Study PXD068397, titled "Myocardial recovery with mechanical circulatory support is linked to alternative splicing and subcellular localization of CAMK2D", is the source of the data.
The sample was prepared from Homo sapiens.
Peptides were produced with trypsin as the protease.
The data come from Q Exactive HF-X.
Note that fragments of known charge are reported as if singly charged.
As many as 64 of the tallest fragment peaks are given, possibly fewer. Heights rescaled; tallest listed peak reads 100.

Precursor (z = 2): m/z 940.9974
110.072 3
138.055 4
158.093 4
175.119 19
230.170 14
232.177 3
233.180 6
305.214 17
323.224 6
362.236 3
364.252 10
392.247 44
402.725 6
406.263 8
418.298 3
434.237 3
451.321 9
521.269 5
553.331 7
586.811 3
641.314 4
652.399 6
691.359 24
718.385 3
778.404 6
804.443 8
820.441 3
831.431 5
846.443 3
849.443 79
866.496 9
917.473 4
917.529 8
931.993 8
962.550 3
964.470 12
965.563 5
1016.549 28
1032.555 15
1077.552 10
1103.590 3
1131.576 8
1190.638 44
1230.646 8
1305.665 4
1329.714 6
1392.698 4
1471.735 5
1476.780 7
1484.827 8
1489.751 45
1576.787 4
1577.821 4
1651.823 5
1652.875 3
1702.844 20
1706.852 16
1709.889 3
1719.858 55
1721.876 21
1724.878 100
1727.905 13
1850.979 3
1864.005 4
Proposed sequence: [+304.2071]-SPSDLLDASAVSATSR (near certain)
Mods: a TMTpro tag on the N-terminus | Precursor mass error: -0.5 ppm | Share of listed intensity explained: 42% | Bonds covered: 11 of 15 | Measured neutral mass: 1879.980 Da | Residues the ladder does not order: S9-V11, A13-S15
What each peak is: 158.093: y1-NH3+ | 175.119: y1+ | 305.214: whole tag | 364.252: a1+ | 392.247: b1+ | 434.237: y4+ | 521.269: y5+ | 641.314: internal PSDLLD | 691.359: b4+ | 778.404: y8+ | 804.443: b5+ | 831.431: y9-H2O+ | 849.443: y9+ | 917.529: b6+ | 931.993: prec-H2O++ | 964.470: y10+ | 1032.555: b7+ | 1077.552: y11+ | 1103.590: b8+ | 1305.665: y13+ | 1392.698: y14+ | 1471.735: y15-H2O+ | 1489.751: y15+